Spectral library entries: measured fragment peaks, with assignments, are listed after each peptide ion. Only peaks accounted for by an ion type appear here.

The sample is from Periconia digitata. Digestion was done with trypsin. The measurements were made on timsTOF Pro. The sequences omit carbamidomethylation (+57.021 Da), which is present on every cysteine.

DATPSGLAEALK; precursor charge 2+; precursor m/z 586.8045
• 288.11; 4 b3
• 460.27; 2 y4
• 531.30; 5 y5
• 555.27; 3 int PSGLAE
• 644.39; 5 y6
• 701.41; 16 y7
• 788.44; 26 y8
• 867.48; 2 y9-H2O
• 885.50; 100 y9
• 895.40; 1 b10-H2O
• 968.53; 17 y10-H2O
• 986.54; 17 y10
• 1039.56; 1 y11-H2O
Probability: 0.99